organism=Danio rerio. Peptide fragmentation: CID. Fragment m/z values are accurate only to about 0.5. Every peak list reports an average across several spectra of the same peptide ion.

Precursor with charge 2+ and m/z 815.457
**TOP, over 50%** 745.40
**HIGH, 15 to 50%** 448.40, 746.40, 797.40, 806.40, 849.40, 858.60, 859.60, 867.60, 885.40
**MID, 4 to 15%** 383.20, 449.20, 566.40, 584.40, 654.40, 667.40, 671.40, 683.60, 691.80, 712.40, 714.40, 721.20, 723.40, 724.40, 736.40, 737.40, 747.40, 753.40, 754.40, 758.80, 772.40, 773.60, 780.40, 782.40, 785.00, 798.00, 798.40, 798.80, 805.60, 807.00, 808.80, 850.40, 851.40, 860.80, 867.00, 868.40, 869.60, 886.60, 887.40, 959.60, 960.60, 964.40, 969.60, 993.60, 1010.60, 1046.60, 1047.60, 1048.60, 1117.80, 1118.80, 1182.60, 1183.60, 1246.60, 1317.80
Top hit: LAQAEASTLPSISITK - 0.99
Modified residues: none | Molecular formula: C71H124N18O25 | Intensity explained: 63% | Cleavages seen: 9 of 15 | Order not shown by the fragments: L1-A2, P10-I12, S13-K16
Matched peaks: [(448.40, "y4"), (745.40, "y7"), (858.60, "y8"), (959.60, "y9"), (1046.60, "y10"), (1117.80, "y11"), (1246.60, "y12"), (1317.80, "y13"), (723.40, "y14^2"), (584.40, "b6"), (671.40, "b7"), (772.40, "b8"), (885.40, "b9"), (1182.60, "b12"), (566.40, "b6-H2O"), (654.40, "b7-NH3"), (754.40, "b8-H2O"), (867.60, "b9-H2O"), (964.40, "b10-H2O"), (806.40, "prec-H2O^2"), (449.20, "y4 isotope"), (746.40, "y7 isotope"), (773.60, "b8 isotope"), (859.60, "y8 isotope"), (868.40, "b9-H2O isotope"), (886.60, "b9 isotope"), (960.60, "y9 isotope"), (1047.60, "y10 isotope"), (1183.60, "b12 isotope")]